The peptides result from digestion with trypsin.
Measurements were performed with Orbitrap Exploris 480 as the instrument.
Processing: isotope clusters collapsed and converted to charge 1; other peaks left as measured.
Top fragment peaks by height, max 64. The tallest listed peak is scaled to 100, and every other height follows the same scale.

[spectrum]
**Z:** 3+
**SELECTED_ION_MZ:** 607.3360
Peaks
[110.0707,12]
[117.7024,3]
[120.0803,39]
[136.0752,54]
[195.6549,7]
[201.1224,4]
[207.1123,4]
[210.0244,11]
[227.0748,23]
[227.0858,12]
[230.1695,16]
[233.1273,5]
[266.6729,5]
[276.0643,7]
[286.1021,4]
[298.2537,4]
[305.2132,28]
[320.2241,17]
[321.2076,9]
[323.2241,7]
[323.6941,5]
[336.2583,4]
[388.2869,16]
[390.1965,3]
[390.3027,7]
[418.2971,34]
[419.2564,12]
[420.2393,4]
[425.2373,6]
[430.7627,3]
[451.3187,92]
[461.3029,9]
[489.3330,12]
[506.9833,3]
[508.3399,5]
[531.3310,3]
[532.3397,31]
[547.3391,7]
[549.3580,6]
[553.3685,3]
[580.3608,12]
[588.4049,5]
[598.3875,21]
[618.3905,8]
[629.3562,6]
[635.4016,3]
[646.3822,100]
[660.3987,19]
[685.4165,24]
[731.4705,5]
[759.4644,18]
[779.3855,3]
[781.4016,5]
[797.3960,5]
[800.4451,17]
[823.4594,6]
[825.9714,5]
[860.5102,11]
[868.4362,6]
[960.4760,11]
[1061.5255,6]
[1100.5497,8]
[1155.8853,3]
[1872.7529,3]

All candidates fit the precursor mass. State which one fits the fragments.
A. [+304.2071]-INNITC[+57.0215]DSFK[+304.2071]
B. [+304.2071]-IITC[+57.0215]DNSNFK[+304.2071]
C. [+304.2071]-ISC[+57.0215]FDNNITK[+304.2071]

A

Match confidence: 0.99
Peak annotations: 120.0803 = immonium F, 276.0643 = internal-C[+57.0215]D, 305.2132 = intact tag, 390.3027 = a1, 418.2971 = b1, 451.3187 = y1, 532.3397 = b2, 598.3875 = y2, 618.3905 = a3, 629.3562 = b3-NH3, 646.3822 = b3, 685.4165 = y3, 731.4705 = a4, 759.4644 = b4, 800.4451 = y4, 860.5102 = b5, 960.4760 = y5, 1061.5255 = y6